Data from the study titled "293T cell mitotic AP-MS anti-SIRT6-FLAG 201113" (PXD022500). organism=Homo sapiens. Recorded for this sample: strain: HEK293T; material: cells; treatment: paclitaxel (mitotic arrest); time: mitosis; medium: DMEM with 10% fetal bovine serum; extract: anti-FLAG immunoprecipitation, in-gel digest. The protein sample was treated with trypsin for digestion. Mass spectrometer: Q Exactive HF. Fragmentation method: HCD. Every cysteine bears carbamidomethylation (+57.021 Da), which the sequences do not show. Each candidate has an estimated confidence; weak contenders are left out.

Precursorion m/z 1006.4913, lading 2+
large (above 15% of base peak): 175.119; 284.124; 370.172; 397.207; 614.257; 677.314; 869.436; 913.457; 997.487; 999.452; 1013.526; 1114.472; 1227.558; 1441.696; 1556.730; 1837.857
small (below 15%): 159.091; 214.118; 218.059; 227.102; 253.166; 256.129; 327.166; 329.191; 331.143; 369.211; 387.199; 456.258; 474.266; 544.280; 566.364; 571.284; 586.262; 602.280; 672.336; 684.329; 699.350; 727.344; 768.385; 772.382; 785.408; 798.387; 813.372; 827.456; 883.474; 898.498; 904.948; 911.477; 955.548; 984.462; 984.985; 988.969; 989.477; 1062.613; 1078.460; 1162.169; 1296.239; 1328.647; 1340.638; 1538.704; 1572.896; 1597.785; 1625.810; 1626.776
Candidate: GELRDTILDWED[-18.0106]SLPDR, more likely than not or GELRDTILDWEDS[-18.0106]LPDR, less likely
Positional isomers that this scan does not fully resolve.
Organism: Homo sapiens
Observed mass: 2010.968 Da
Matched peaks, taking the likeliest candidate:
mz,ion
999.452,y8
913.457,y15^2
1013.526,b9
175.119,y1
370.172,y3-NH3
1837.857,b16
1227.558,y10
997.487,prec-H2O^2
1114.472,y9
1441.696,y12
1556.730,y13
571.284,b5
684.329,y6
387.199,y3
1340.638,y11
456.258,b4
898.498,b8
1328.647,b11
159.091,imm(W)
813.372,y7
904.948,y15-NH3^2
672.336,b6
1538.704,y13-H2O
785.408,b7
768.385,b7-NH3